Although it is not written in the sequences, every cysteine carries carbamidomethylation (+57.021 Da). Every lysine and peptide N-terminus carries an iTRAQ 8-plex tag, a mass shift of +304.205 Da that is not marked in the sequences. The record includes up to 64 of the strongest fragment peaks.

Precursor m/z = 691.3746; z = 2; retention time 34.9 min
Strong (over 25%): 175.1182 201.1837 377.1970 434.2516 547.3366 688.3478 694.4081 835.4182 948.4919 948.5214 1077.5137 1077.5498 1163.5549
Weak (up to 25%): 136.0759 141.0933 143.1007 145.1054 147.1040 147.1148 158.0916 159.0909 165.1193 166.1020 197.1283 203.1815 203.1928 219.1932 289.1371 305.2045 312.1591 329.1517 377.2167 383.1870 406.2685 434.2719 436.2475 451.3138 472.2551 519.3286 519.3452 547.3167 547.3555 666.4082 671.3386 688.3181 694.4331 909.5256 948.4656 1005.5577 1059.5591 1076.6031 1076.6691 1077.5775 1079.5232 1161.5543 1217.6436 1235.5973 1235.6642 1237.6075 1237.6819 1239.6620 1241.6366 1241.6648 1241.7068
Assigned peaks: 175.1182 = y1 +R, 377.1970 = y3 +AM, 688.3478 = y6 +PVD, 835.4182 = y7 +F, 948.4919 = y8 +L, 434.2516 = b1 +E, 547.3366 = b2 +L, 694.4081 = b3 +F, 1005.5577 = b6 +PVD, 1076.6031 = b7 +A, 158.0916 = y1-NH3, 289.1371 = y2-NH3, 519.3452 = a2, 666.4082 = a3
Candidate: ELFPVDAMR
How sure: 0.99
Competing matches: nothing close
Theoretical neutral mass: 1380.7378 Da; Share of listed intensity explained: 35%; Source protein: Acyl-CoA dehydrogenase family member 8 (ACAD8, A0ABI7XAX1); Residues: 71-79; Taxon: Felis catus; Order not fixed by the main ion series: P4-D6

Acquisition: Taxonomy: Felis catus. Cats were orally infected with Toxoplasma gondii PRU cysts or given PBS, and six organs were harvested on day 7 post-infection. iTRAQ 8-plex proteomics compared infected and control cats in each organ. Proteolysis: trypsin. The peptides were measured on TripleTOF 5600.